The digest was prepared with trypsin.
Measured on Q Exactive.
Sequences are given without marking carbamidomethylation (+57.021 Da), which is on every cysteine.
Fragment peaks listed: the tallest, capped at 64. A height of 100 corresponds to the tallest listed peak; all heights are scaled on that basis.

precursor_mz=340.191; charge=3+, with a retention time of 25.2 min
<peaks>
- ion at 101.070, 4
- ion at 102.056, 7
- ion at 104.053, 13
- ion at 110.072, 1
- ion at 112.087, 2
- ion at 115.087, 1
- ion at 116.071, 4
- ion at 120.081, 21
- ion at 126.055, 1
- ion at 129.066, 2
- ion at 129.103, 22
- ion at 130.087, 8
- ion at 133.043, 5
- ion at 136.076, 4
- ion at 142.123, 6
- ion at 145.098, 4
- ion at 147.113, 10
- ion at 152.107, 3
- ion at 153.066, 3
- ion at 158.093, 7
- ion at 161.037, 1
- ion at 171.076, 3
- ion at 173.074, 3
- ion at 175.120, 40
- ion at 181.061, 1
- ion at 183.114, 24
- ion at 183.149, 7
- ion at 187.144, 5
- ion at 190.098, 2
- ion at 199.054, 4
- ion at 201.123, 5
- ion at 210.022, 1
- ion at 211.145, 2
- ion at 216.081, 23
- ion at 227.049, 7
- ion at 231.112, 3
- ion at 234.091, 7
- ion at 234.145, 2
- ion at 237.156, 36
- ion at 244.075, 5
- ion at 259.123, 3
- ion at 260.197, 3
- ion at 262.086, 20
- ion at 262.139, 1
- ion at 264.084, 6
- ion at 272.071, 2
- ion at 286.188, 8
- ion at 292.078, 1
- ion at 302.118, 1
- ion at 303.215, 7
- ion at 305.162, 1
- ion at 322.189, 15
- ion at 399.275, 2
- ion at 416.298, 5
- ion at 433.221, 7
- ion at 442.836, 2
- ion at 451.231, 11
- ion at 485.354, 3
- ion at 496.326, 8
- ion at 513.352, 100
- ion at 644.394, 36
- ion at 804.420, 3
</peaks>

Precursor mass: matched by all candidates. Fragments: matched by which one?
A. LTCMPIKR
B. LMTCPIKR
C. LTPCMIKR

Which one? A, LTCMPIKR. Compare the matched b and y ions: 6 for A, 4 for B and 4 for C.

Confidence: 0.99
Annotation: {"175.12": "y1", "303.22": "y2", "416.30": "y3", "513.35": "y4", "644.39": "y5", "804.42": "y6", "158.09": "y1-17", "286.19": "y2-17", "399.28": "y3-17", "496.33": "y4-17", "187.14": "a2", "183.15": "int(PI-28)", "211.15": "int(PI)", "234.09": "int(TC-28)", "244.08": "int(TC-18)", "262.09": "int(TC)", "264.08": "int(CM-28)", "292.08": "int(CM)", "104.05": "imm M", "112.09": "imm R-17", "133.04": "imm C(cam)"}